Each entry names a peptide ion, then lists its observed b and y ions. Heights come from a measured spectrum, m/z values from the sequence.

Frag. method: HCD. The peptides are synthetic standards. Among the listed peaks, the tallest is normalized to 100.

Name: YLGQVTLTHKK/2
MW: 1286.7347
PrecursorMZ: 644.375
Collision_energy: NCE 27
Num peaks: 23
147.113 9 y1
275.208 11 y2
277.155 44 b2
334.176 7 b3
412.267 10 y3
413.761 2 y7²⁺
462.235 16 b4
477.790 6 y8²⁺
506.301 78 y9²⁺
513.314 16 y4
561.303 9 b5
562.843 40 y10²⁺
571.322 2 b10²⁺
626.398 11 y5
662.351 3 b6
727.446 54 y6
826.515 41 y7
876.483 2 b8
954.573 9 y8
1011.595 100 y9
1013.541 3 b9
1124.679 5 y10
1141.636 8 b10

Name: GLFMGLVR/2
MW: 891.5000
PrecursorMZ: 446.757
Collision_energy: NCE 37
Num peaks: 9
171.113 21 b2
175.119 36 y1
274.187 7 y2
318.181 6 b3
387.271 5 y3
444.293 100 y4
449.222 3 b4
575.333 79 y5
722.402 55 y6

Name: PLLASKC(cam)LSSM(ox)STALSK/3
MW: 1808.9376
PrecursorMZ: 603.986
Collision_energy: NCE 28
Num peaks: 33
147.113 6 y1
211.144 48 b2
234.145 12 y2
324.228 13 b3
347.229 3 y3
377.194 2 y7²⁺
385.715 3 b7²⁺
395.265 5 b4
418.266 3 y4
420.710 2 y8²⁺
442.257 2 b8²⁺
464.226 1 y9²⁺
482.297 2 b5
485.773 2 b9²⁺
519.314 2 y5
600.784 2 y11²⁺
606.346 9 y6
610.392 1 b6
664.831 6 y12²⁺
708.347 18 y13²⁺
732.365 2 b14²⁺
743.866 38 y14²⁺
753.381 4 y7
770.423 1 b7
800.408 100 y15²⁺
832.423 2 b16²⁺
840.413 10 y8
856.950 28 y16²⁺
883.507 2 b8
927.445 12 y9
970.539 2 b9
1040.529 4 y10
1200.560 7 y11

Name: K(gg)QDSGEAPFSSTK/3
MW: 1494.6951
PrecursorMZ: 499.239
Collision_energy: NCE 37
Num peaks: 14
147.113 22 y1
248.160 17 y2
333.676 57 y6²⁺
335.193 21 y3
371.204 12 b2
422.225 49 y4
486.231 12 b3
569.293 72 y5
573.263 9 b4
630.284 33 b5
666.346 100 y6
737.383 15 y7
759.327 35 b6
830.364 10 b7

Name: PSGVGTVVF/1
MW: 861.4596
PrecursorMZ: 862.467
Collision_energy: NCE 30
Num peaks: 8
185.092 15 b2
242.114 46 b3
265.155 18 y2
341.182 100 b4
398.203 57 b5
499.251 42 b6
598.320 80 b7
697.388 42 b8

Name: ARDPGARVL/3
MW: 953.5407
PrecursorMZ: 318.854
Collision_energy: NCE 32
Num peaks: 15
132.102 5 y1
172.090 10 b3²⁺
228.146 21 b2
231.170 5 y2
306.695 2 y6²⁺
343.172 100 b3
362.696 10 b7²⁺
387.271 16 y3
440.225 2 b4
442.259 3 y8²⁺
458.309 43 y4
497.247 10 b5
515.330 50 y5
568.284 3 b6
612.383 7 y6

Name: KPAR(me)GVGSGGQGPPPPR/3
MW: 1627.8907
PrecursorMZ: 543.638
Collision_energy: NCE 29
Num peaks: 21
175.119 2 y1
233.642 4 y4²⁺
282.169 75 y5²⁺
310.679 8 y6²⁺
369.224 21 y3
374.709 3 y7²⁺
441.251 14 b10²⁺
466.277 63 y4
505.281 63 b11²⁺
533.791 63 b12²⁺
563.330 73 y5
582.318 20 b13²⁺
620.352 76 y6
630.844 8 b14²⁺
702.379 8 y15²⁺
750.905 100 y16²⁺
767.452 2 b8
824.474 4 b9
881.495 20 b10
1009.554 14 b11
1066.575 27 b12

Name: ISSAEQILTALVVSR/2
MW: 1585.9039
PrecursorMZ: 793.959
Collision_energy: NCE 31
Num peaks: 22
175.119 5 y1
201.123 8 b2
262.151 9 y2
288.155 3 b3
359.193 3 b4
361.219 13 y3
460.288 11 y4
488.235 6 b5
573.372 14 y5
616.294 13 b6
644.409 23 y6
729.378 9 b7
745.457 57 y7
842.462 1 b8
858.541 100 y8
971.625 50 y9
1014.547 1 b10
1099.683 42 y10
1228.726 26 y11
1299.763 9 y12
1386.795 9 y13
1473.827 5 y14

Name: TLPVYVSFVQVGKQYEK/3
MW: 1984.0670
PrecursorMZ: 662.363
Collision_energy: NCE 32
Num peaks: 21
147.113 10 y1
215.139 28 b2
276.155 2 y2
426.235 3 y7²⁺
439.219 6 y3
539.798 3 y9²⁺
567.277 9 y4
613.332 7 y10²⁺
656.848 30 y11²⁺
695.372 3 y5
706.383 27 y12²⁺
752.394 34 y6
787.914 100 y13²⁺
837.448 27 y14²⁺
851.462 20 y7
885.975 56 y15²⁺
979.521 20 y8
1078.589 16 y9
1225.658 9 y10
1312.690 24 y11
1411.758 3 y12

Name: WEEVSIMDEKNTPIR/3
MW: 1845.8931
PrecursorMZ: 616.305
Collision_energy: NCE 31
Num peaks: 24
175.119 29 y1
288.203 2 y2
316.129 39 b2
364.724 6 y6²⁺
385.256 48 y3
429.246 21 y7²⁺
445.172 17 b3
486.303 30 y4
486.759 14 y8²⁺
544.240 2 b4
552.279 49 y9²⁺
600.346 75 y5
608.821 33 y10²⁺
652.337 100 y11²⁺
701.872 51 y12²⁺
728.441 36 y6
766.393 74 y13²⁺
830.914 51 y14²⁺
857.484 39 y7
972.511 64 y8
1103.551 91 y9
1216.635 15 y10
1303.667 22 y11
1402.736 2 y12